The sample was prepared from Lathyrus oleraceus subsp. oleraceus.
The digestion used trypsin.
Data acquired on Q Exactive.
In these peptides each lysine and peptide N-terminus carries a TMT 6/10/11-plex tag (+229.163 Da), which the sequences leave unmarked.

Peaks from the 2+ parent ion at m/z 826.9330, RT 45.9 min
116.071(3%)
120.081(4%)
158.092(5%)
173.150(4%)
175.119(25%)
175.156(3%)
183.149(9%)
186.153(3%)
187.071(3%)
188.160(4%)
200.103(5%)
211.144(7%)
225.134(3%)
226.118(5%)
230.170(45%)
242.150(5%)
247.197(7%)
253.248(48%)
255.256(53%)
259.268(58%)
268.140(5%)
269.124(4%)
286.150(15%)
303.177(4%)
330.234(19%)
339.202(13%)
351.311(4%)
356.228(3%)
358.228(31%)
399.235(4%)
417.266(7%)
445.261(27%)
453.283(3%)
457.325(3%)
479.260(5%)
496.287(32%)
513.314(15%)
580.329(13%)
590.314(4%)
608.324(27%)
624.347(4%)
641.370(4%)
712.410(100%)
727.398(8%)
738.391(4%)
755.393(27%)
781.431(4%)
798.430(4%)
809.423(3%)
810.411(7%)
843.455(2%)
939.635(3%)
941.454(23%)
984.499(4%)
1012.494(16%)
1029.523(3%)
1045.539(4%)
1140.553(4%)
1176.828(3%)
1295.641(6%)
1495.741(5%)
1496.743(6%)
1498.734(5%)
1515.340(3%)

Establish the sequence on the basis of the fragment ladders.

The precursor ion at m/z 826.9330 carries charge 2+, so its neutral mass is 1651.851 Da.

Beginning at water plus a proton (19.018), read the y ions from the C-terminus:
y1 175.119: +156.101 = R
y2 303.177: +128.058 = Q
y4 513.314: +210.137 = possibly L/I + P (order not shown)
y5 641.370: +128.056 = Q
y6 712.410: +71.040 = A
y ion 1045.539: +333.129 = possibly F + W, or M(+15.99) + W (order not shown)
y ion 1295.641: +250.102 = possibly S + Y (order not shown)
Remainder from the last y ion to MH+: 357.22 = Q with the terminal +229.16

b ladder, read from the N-terminal end, beginning with a proton (1.007):
b1 358.228: +357.221 = Q with the terminal +229.16
b2 445.261: +87.033 = S
b3 608.324: +163.063 = Y
b4 755.393: +147.069 = F
b ion 941.454: +186.061 = possibly W, or A + D, or E + G (order not shown)
b ion 1012.494: +71.040 = A
b ion 1140.553: +128.059 = Q

Reading, N- to C-terminus: QSYF(186.061 Da)AQ(210.137 Da)QR (unresolved stretches are given as masses).

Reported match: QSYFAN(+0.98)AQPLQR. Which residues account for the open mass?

The gap of 186.061 is AN(+0.98), calculated 186.064.
The gap of 210.137 is PL, calculated 210.137.
Peptide mass: 1651.852 Da (calculated).

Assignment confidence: very high
Peak labels: imm. F 120.081 | y_1-NH3 158.092 | y_1 175.119 | int PL-CO 183.149 | int AN(+0.98) 187.071 | int AQ 200.103 | int PL 211.144 | int QP 226.118 | cleaved tag 230.170 | int LQ 242.150 | y_2-NH3 286.150 | y_2 303.177 | a_1 330.234 | int QPL 339.202 | b_1 358.228 | y_3-NH3 399.235 | a_2 417.266 | b_2 445.261 | y_4-NH3 496.287 | y_4 513.314 | a_3 580.329 | b_3-H2O 590.314 | b_3 608.324 | y_5-NH3 624.347 | y_5 641.370 | y_6 712.410 | a_4 727.398 | b_4 755.393 | y_7-NH3 810.411 | b_6 941.454 | a_7 984.499 | b_7 1012.494 | y_9 1045.539 | b_8 1140.553 | y_11 1295.641